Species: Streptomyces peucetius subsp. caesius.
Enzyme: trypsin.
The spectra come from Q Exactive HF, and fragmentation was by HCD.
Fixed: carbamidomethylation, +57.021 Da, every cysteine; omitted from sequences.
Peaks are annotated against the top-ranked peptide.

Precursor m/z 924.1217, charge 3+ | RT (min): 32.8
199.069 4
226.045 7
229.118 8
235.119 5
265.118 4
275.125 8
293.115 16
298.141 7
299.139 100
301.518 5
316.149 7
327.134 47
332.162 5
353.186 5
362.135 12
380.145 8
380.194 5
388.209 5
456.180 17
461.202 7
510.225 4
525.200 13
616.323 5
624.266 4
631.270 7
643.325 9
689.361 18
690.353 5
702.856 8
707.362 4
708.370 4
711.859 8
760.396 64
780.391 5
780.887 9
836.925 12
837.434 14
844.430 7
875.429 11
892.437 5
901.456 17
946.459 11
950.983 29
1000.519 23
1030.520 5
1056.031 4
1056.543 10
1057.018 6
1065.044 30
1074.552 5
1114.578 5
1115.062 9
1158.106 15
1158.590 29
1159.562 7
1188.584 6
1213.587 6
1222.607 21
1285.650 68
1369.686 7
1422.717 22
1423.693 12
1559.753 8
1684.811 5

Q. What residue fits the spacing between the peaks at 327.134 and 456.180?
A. Observed difference: 129.046. Matching residue: glutamate (E). Residue mass: 129.043.

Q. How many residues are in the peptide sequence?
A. Peptide length = 25 residues.

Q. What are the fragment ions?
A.
689.361,y(7)
760.396,y(8) +A
875.429,y(9) +D
946.459,y(10) +A
1074.552,y(11) +K
1188.584,y(12) +N
1285.650,y(13) +P
643.325,y(13)++
1422.717,y(14) +H
711.859,y(14)++
1559.753,y(15) +H
780.391,y(15)++
836.925,y(16)++ +L
901.456,y(17)++ +E
950.983,y(18)++ +V
1000.519,y(19)++ +V
1065.044,y(20)++ +E
1114.578,y(21)++ +V
1158.106,y(22)++ +S
1222.607,y(23)++ +E
327.134,b(2) +YY
456.180,b(3) +E
1056.543,y(11)-H2O
702.856,y(14)-H2O++
892.437,y(17)-H2O++
1056.031,y(20)-H2O++
1213.587,y(23)-H2O++
525.200,b(4)-H2O
624.266,b(5)-H2O
299.139,a(2)
229.118,internal VE
235.119,internal HP
265.118,internal YE-CO
275.125,internal HH
293.115,internal YE
298.141,internal ESV-H2O
316.149,internal ESV
362.135,internal YES-H2O
380.145,internal YES
380.194,internal ELH
388.209,internal LHH
780.887,y(15)++ iso1

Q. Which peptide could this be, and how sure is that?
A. YYESVEVVELHHPNKADAPSGTATR
Estimated probability: 99%
Runners-up: none

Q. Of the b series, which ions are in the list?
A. b2 and b3.

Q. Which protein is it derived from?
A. 4-hydroxy-tetrahydrodipicolinate reductase (dapB, A0ABY6ICP3), residues 125 to 149.

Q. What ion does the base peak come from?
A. That's a(2) at m/z 299.139, in other words the first 2 residues (YY), charge 1+, minus CO.